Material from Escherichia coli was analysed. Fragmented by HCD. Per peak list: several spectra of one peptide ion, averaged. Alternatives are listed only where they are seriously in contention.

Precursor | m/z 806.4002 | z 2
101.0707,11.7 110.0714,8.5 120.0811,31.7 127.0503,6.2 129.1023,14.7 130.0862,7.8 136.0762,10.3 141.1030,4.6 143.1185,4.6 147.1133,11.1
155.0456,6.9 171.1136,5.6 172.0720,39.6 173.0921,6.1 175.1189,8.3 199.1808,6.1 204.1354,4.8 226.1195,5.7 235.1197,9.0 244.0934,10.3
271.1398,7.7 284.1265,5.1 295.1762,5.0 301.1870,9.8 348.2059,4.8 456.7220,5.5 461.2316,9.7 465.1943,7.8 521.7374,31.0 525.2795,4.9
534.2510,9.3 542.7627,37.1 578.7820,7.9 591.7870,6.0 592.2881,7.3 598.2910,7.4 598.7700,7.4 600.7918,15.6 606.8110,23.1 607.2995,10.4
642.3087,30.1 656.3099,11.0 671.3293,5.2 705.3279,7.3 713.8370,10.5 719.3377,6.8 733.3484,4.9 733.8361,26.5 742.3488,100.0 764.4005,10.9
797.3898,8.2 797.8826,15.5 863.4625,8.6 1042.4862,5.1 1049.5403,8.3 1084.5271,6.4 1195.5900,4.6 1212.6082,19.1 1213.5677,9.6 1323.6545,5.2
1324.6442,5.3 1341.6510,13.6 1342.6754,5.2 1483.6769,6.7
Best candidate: GNVEYWVALIQPGK and a potassium ion in place of a proton (+37.956 Da), position not fixed by the fragments, 90%
Species: Escherichia coli
Labelled peaks:
101.0707,11.7[imm Q] 110.0714,8.5[?] 120.0811,31.7[?] 127.0503,6.2[?] 129.1023,14.7[?] 130.0862,7.8[?] 136.0762,10.3[imm Y] 141.1030,4.6[?] 143.1185,4.6[?] 147.1133,11.1[?]
155.0456,6.9[b2-NH3] 171.1136,5.6[?] 172.0720,39.6[b2] 173.0921,6.1[?] 175.1189,8.3[?] 199.1808,6.1[?] 204.1354,4.8[?] 226.1195,5.7[?] 235.1197,9.0[?] 244.0934,10.3[?]
271.1398,7.7[b3] 284.1265,5.1[?] 295.1762,5.0[?] 301.1870,9.8[?] 348.2059,4.8[?] 456.7220,5.5[?] 461.2316,9.7[?] 465.1943,7.8[?] 521.7374,31.0[?] 525.2795,4.9[y9 2+]
534.2510,9.3[?] 542.7627,37.1[?] 578.7820,7.9[?] 591.7870,6.0[?] 592.2881,7.3[?] 598.2910,7.4[y10-NH3 2+] 598.7700,7.4[?] 600.7918,15.6[?] 606.8110,23.1[y10 2+] 607.2995,10.4[?]
642.3087,30.1[?] 656.3099,11.0[?] 671.3293,5.2[y11 2+] 705.3279,7.3[?] 713.8370,10.5[?] 719.3377,6.8[?] 733.3484,4.9[?] 733.8361,26.5[?] 742.3488,100.0[?] 764.4005,10.9[y7]
797.3898,8.2[p-H2O 2+] 797.8826,15.5[p-NH3 2+] 863.4625,8.6[y8] 1042.4862,5.1[?] 1049.5403,8.3[y9] 1084.5271,6.4[?] 1195.5900,4.6[y10-NH3] 1212.6082,19.1[y10] 1213.5677,9.6[?] 1323.6545,5.2[y11-H2O]
1324.6442,5.3[y11-NH3] 1341.6510,13.6[y11] 1342.6754,5.2[y11 M+1] 1483.6769,6.7[?]